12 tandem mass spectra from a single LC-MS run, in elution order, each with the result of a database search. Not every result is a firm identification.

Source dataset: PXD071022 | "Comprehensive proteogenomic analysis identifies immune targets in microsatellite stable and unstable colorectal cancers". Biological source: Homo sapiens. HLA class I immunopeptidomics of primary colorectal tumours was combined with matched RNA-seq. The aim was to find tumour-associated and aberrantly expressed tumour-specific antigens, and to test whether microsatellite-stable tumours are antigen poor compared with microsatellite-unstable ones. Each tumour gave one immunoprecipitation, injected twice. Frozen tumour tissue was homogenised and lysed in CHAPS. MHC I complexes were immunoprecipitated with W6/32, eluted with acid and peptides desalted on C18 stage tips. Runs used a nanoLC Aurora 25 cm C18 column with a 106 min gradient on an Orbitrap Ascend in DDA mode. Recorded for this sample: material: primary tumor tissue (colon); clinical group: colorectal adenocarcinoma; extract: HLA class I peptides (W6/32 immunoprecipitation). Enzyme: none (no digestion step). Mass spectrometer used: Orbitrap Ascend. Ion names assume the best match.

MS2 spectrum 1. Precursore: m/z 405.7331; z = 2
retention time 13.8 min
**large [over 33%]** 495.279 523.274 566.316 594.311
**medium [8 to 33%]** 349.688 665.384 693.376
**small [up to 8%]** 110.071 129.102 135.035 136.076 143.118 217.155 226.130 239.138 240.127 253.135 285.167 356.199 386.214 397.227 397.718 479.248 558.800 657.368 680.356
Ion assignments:
* 217.155 = y2 +VV
* 285.167 = b3 +GRA
* 386.214 = b4 +T
* 523.274 = b5 +H
* 594.311 = b6 +A
* 693.376 = b7 +V
* 253.135 = b5-H2O++
* 495.279 = a5
* 566.316 = a6
* 665.384 = a7
* 110.071 = immonium H
Candidate: GRATHAVV - 99%

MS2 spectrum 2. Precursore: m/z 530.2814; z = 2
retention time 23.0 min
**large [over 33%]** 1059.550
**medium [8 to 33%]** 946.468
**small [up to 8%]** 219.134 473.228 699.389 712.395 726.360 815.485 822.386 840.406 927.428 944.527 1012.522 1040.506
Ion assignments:
* 219.134 = y2 +SL
* 815.485 = y7
* 944.527 = y8 +E
* 699.389 = y6-NH3
* 1059.550 = precursor
Candidate: DEVGRRQSL - 90%

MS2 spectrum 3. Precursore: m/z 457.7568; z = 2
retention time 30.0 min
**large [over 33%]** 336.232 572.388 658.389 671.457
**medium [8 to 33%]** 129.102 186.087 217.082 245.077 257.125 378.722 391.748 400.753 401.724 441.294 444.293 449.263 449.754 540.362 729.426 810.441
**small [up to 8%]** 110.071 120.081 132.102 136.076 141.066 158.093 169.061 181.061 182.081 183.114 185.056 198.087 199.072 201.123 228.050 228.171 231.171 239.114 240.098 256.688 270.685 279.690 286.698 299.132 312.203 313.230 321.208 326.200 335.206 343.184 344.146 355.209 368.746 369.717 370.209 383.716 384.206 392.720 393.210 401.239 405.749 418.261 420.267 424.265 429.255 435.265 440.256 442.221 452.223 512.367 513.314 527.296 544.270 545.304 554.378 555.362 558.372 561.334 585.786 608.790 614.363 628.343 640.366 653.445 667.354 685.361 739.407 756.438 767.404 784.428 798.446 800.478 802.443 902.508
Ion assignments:
* 132.102 = y1 +L
* 561.334 = y5
* 658.389 = y6 +P
* 729.426 = y7 +A
* 186.087 = b2 +NA
* 257.125 = b3 +A
* 169.061 = b2-NH3
* 239.114 = b3-H2O
* 240.098 = b3-NH3
* 158.093 = a2
* 355.209 = PTR internal
* 527.296 = PTRTA internal
Candidate: NAAPTRTAL - 95%

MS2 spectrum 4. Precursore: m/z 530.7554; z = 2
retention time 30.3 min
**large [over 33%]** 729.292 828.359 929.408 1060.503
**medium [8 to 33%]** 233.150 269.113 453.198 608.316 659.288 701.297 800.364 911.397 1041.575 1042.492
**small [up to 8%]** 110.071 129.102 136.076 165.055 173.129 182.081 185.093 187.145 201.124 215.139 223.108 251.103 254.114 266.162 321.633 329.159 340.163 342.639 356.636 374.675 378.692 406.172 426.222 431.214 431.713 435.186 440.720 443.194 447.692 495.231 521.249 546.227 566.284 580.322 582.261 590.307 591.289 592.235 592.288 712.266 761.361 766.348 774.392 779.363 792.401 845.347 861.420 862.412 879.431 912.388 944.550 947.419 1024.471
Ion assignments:
* 182.081 = y1 +Y
* 269.113 = y2 +S
* 453.198 = y4 +PS
* 566.284 = y5 +I
* 266.162 = b2 +HK
* 495.231 = b4 +ND
* 608.316 = b5 +I
* 792.401 = b7 +PS
* 879.431 = b8 +S
* 251.103 = y2-H2O
* 435.186 = y4-H2O
* 590.307 = b5-H2O
* 591.289 = b5-NH3
* 774.392 = b7-H2O
* 861.420 = b8-H2O
* 862.412 = b8-NH3
* 431.214 = b8-H2O++
* 580.322 = a5
* 1060.503 = precursor
* 110.071 = immonium H
* 136.076 = immonium Y
Candidate: HKNDIPSSY - 99%

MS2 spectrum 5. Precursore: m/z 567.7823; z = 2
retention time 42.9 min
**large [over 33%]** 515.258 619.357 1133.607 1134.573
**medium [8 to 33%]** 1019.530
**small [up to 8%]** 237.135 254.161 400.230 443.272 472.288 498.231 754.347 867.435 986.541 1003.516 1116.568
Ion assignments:
* 1019.530 = y8
* 754.347 = b6-NH3
* 867.435 = b7-NH3
Candidate: DRVDREITM - 60% or another sequence or form - 40%

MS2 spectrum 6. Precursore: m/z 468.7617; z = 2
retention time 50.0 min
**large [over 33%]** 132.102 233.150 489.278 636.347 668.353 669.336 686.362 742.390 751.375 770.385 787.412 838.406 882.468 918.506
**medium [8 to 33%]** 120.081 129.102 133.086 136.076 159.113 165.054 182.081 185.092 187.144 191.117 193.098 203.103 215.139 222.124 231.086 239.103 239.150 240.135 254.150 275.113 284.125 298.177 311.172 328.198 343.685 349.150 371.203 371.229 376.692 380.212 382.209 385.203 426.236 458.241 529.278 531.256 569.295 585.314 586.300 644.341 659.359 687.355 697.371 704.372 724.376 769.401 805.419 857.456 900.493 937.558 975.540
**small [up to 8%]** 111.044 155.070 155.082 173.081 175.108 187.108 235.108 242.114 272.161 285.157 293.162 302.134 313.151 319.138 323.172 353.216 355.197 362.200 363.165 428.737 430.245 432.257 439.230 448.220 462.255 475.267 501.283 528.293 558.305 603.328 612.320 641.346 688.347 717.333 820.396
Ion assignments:
* 132.102 = y1 +L
* 233.150 = y2 +T
* 462.255 = y5 +AGT
* 328.198 = b3 +QKA
* 475.267 = b4 +F
* 603.328 = b6 +AG
* 704.372 = b7 +T
* 805.419 = b8 +T
* 215.139 = y2-H2O
* 239.150 = b2-H2O
* 240.135 = b2-NH3
* 311.172 = b3-NH3
* 458.241 = b4-NH3
* 528.293 = b5-H2O
* 529.278 = b5-NH3
* 585.314 = b6-H2O
* 586.300 = b6-NH3
* 293.162 = b6-H2O++
* 686.362 = b7-H2O
* 343.685 = b7-H2O++
* 787.412 = b8-H2O
* 120.081 = immonium F
Candidate: QKAFAGTTL - 99%
Probable co-eluting peptide: VSDFGGRSL (2+, m/z 469.24): b2 187.108, b3 302.134, y4 432.257, y5 489.278, y6 636.347, y7 751.375, y8 838.406

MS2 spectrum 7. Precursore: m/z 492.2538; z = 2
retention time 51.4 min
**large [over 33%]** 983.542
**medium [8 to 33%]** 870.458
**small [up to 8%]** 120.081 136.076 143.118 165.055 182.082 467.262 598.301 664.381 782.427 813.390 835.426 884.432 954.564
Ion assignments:
* 467.262 = y4
* 598.301 = y5 +M
* 813.390 = y7 +NT
* 884.432 = y8 +A
* 143.118 = a2
Candidate: VANTMPTHL - 90%

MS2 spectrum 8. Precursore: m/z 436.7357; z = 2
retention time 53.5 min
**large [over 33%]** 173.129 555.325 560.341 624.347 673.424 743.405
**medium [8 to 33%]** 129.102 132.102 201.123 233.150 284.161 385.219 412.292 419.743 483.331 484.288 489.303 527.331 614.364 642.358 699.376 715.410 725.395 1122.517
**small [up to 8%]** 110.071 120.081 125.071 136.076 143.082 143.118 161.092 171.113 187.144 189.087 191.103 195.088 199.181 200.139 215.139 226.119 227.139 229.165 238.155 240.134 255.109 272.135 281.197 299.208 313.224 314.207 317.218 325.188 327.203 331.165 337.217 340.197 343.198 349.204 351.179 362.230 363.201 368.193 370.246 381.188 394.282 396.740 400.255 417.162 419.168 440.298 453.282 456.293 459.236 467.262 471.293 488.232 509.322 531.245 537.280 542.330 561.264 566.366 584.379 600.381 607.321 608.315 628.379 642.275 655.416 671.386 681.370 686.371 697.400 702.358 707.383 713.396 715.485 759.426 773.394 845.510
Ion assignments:
* 459.236 = y4
* 702.358 = y7 +SVG
* 773.394 = y8 +A
* 171.113 = b2 +VA
* 608.315 = b7
* 707.383 = b8 +V
* 240.134 = b3-H2O
* 143.118 = a2
* 110.071 = immonium H
* 120.081 = immonium F
Candidate: VASVGHGVF - 90%

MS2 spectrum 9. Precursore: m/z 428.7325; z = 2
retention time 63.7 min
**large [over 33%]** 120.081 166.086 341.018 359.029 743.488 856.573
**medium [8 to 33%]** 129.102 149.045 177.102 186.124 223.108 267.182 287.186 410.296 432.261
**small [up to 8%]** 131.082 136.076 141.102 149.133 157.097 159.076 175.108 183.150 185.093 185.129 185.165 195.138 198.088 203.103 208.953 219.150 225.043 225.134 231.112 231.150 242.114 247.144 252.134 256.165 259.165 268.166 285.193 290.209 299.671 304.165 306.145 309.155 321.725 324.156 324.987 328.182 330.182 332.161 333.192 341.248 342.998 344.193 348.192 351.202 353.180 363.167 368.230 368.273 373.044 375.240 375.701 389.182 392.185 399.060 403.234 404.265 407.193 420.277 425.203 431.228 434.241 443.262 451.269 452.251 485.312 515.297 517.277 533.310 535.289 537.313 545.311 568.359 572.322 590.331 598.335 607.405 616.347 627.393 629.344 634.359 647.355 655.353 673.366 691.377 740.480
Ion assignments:
* 166.086 = y1 +F
* 223.108 = y2 +G
* 324.156 = y3 +T
* 425.203 = y4 +T
* 186.124 = b2 +GK
* 285.193 = b3 +V
* 432.261 = b4 +F
* 533.310 = b5 +T
* 634.359 = b6 +T
* 691.377 = b7 +G
* 306.145 = y3-H2O
* 407.193 = y4-H2O
* 267.182 = b3-H2O
* 268.166 = b3-NH3
* 515.297 = b5-H2O
* 616.347 = b6-H2O
* 673.366 = b7-H2O
* 404.265 = a4
* 330.182 = VFT-H2O internal
* 348.192 = VFT internal
* 375.240 = KVF internal
* 120.081 = immonium F
Candidate: GKVFTTGF - 99%

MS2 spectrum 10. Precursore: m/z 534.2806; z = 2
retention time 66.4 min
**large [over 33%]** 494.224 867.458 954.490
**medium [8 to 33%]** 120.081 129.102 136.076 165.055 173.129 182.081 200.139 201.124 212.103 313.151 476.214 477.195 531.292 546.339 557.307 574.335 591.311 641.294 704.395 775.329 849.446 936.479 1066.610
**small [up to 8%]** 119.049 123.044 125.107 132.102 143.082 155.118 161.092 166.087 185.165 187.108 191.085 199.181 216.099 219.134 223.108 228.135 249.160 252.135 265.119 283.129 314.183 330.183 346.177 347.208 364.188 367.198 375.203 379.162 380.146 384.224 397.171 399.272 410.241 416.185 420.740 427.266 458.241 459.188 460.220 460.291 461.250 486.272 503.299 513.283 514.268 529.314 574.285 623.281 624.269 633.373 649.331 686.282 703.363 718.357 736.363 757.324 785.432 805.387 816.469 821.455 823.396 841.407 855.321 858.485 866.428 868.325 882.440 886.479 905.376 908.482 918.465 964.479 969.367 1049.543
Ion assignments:
* 182.081 = y1 +Y
* 283.129 = y2 +T
* 397.171 = y3 +N
* 494.224 = y4 +P
* 641.294 = y5 +F
* 200.139 = b2 +AK
* 314.183 = b3 +N
* 427.266 = b4 +L
* 574.335 = b5 +F
* 785.432 = b7 +PN
* 886.479 = b8 +T
* 265.119 = y2-H2O
* 379.162 = y3-H2O
* 380.146 = y3-NH3
* 476.214 = y4-H2O
* 477.195 = y4-NH3
* 623.281 = y5-H2O
* 624.269 = y5-NH3
* 736.363 = y6-H2O
* 410.241 = b4-NH3
* 557.307 = b5-NH3
* 399.272 = a4
* 546.339 = a5
* 858.485 = a8
* 313.151 = PNT internal
* 375.203 = NLF internal
* 460.220 = FPNT internal
* 503.299 = KNLF internal
* 120.081 = immonium F
* 136.076 = immonium Y
Candidate: AKNLFPNTY - 99%
Probable co-eluting peptide: LSYLRESSL (2+, m/z 534.29): y1 132.102, b2 201.124, y2 219.134, b3 364.188, y5 591.311, b5 633.373, y6 704.395, b7 849.446, y7 867.458, b8 936.479, y8 954.490

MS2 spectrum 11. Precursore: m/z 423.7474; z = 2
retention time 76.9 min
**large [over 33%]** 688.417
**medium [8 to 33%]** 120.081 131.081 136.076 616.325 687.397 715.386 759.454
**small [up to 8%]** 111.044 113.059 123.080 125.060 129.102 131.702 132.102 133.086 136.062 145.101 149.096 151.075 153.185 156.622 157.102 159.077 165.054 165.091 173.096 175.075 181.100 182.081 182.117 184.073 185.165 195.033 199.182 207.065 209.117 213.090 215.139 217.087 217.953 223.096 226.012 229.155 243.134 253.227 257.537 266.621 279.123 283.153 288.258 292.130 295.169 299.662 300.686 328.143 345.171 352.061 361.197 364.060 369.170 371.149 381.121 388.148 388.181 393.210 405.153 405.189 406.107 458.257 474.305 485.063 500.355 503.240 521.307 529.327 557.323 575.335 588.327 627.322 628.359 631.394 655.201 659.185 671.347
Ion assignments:
* 132.102 = y1 +L
* 500.355 = y4 +RLV
* 631.394 = y5 +M
* 688.417 = y6 +G
* 759.454 = y7 +A
* 159.077 = b2 +SA
* 503.240 = b5 +GMR
* 616.325 = b6 +L
* 715.386 = b7 +V
* 299.662 = b6-H2O++
* 131.081 = a2
* 588.327 = a6
* 687.397 = a7
* 345.171 = GMR internal
* 458.257 = GMRL internal
Candidate: SAGMRLVL - 99%

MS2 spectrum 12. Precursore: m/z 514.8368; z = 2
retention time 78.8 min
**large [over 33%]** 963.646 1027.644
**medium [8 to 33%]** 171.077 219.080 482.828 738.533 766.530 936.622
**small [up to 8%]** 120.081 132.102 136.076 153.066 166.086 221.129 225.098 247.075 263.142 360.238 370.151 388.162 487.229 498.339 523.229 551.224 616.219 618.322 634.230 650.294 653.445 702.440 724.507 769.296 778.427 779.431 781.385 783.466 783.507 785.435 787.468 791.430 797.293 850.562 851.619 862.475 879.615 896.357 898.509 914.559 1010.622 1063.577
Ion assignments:
* 263.142 = y2 +IM
* 653.445 = b6
* 766.530 = b7 +I
* 879.615 = b8 +I
* 738.533 = a7
* 851.619 = a8
Candidate: RKILAAIIM - 45% or AIARKLLLM - 10% or another sequence or form - 45%
More than one sequence is compatible with the scan.
Probable co-eluting peptide: DMYSHYVL (2+, m/z 514.23): y1 132.102, b2 247.075, y5 618.322, b5 634.230, y6 781.385, b6 797.293, b7 896.357